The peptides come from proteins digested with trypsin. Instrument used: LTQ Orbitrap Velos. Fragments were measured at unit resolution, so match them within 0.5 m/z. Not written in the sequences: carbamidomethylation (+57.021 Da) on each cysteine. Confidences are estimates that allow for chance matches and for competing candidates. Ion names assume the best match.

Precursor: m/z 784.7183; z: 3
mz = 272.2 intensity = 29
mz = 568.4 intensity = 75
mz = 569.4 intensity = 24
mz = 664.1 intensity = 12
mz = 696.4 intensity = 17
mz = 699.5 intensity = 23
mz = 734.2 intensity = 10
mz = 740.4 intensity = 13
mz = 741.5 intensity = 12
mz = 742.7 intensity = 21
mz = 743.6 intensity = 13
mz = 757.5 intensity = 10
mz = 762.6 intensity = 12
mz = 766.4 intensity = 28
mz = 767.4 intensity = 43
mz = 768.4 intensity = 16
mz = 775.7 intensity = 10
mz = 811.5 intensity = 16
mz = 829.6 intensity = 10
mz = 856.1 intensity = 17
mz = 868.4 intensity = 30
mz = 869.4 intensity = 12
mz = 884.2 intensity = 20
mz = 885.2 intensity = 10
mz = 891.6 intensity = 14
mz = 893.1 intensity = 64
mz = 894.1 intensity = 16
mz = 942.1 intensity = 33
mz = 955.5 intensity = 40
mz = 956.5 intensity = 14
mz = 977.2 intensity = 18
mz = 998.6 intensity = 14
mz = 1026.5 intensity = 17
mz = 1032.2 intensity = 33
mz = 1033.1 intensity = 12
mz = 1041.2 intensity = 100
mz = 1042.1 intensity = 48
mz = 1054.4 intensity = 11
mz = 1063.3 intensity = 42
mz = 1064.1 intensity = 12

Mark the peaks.
272.2 (y2 +PR) | 568.4 (y5 +PAQ) | 696.4 (y6 +Q) | 811.5 (y7 +D) | 868.4 (y8 +G) | 955.5 (y9 +S) | 1026.5 (y10 +A) | 856.1 (y16++) | 891.6 (y17++ +A) | 942.1 (y18++ +T) | 998.6 (y19++ +I) | 1063.3 (y20++ +E) | 757.5 (b7) | 664.1 (b12++) | 699.5 (b13++ +A) | 893.1 (b17++) | 977.2 (b19++ +PA) | 1041.2 (b20++ +Q) | 740.4 (b7-NH3) | 762.6 (b15-H2O++) | 884.2 (b17-H2O++) | 1032.2 (b20-H2O++) | 569.4 (y5 isotope) | 869.4 (y8 isotope) | 956.5 (y9 isotope)

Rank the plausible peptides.
VQEITADNKQQAASGDQPAQPR
ID confidence: 99%
Other candidates: none